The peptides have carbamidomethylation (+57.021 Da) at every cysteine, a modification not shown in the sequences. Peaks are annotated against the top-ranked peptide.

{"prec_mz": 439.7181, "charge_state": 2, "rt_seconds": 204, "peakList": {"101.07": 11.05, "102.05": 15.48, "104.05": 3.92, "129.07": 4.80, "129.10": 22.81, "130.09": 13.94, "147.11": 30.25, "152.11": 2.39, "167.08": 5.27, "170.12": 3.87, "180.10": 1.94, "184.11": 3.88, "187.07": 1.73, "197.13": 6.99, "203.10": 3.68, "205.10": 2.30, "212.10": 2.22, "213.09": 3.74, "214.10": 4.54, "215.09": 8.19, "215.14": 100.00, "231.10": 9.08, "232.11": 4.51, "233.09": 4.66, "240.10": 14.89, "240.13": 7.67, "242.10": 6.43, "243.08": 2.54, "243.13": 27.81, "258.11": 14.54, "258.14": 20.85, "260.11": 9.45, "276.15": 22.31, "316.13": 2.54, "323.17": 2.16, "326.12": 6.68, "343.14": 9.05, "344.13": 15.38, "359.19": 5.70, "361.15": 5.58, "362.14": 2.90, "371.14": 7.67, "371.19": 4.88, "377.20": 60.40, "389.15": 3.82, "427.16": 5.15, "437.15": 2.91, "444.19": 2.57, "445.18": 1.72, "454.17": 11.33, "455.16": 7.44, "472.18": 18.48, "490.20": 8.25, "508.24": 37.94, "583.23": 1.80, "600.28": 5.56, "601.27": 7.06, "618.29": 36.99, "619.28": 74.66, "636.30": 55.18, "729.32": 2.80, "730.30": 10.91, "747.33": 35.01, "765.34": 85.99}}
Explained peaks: y1 +K (147.11), y2 +E (276.15), y3 +T (377.20), y4 +M (508.24), y5 +Q (636.30), y6 +E (765.34), b2 +LE (243.13), b3 +Q (371.19), y1-H2O (129.10), y1-NH3 (130.09), y2-H2O (258.14), y3-H2O (359.19), y5-H2O (618.29), y5-NH3 (619.28), y6-H2O (747.33), a2 (215.14), TE-CO internal (203.10), MT-CO internal (205.10), TE-H2O internal (213.09), TE internal (231.10), QM-CO internal (232.11), MT internal (233.09), EQ-H2O internal (240.10), EQ internal (258.11), QM internal (260.11), QMT-H2O internal (343.14), MTE-H2O internal (344.13), QMT internal (361.15), MTE internal (362.14), EQM-H2O internal (371.14), EQM internal (389.15), imm. Q (101.07), imm. E (102.05), imm. M (104.05)
ID: LEQMTEK
ID confidence: high, 99%
Modified residues: none
Monoisotopic mass: 877.4215 Da
Mass error: +0.1 ppm
Backbone bonds with an ion: 6 of 6
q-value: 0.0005
Measured neutral mass: 877.422 Da

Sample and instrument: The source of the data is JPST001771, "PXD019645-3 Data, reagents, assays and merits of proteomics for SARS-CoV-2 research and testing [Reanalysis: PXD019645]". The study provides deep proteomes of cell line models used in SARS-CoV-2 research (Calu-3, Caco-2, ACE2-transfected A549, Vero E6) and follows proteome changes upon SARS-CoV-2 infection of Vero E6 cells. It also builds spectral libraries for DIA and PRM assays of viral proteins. The sample: material: cells. Protease used: trypsin. The data come from Orbitrap Fusion Lumos.